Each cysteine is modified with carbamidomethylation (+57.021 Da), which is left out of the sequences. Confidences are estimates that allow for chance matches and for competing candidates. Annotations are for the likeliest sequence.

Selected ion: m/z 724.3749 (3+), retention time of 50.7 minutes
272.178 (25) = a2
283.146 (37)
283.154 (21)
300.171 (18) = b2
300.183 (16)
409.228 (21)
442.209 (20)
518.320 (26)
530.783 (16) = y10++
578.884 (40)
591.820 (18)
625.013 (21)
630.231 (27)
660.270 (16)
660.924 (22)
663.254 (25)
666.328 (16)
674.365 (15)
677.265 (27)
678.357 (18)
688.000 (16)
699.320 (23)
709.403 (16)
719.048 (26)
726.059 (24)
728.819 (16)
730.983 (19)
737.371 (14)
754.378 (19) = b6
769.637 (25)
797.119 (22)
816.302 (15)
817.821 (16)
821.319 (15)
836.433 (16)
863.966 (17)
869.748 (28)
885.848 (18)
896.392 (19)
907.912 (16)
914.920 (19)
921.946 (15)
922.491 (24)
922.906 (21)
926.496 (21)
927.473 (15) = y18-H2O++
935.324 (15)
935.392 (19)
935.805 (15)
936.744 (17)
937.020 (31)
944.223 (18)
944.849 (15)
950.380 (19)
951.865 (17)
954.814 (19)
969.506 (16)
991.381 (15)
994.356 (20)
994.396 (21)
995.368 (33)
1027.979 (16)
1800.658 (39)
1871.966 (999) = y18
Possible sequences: {"WLPDEIAGTKPEGIGVDFAR": 0.60, "something unlisted": 0.40}
Neutral mass: 2170.103 Da

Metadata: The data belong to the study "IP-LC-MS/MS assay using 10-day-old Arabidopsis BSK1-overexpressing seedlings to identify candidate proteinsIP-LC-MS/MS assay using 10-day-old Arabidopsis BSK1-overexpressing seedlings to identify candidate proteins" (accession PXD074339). Sample organism: Arabidopsis thaliana. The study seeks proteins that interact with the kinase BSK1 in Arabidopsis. Seedling proteins extracted in sucrose/Tris buffer, anti-GFP magnetic bead immunoprecipitation, DTT reduction, iodoacetamide alkylation, trypsin digestion; Easy-nLC 1200 coupled to timsTOF Pro LC-MS/MS. Experimental condition: material: seedlings; time: 10 days; extract: anti-GFP immunoprecipitation. The enzyme used for digestion was trypsin. For these measurements the instrument was timsTOF Pro and fragmentation was done by CID.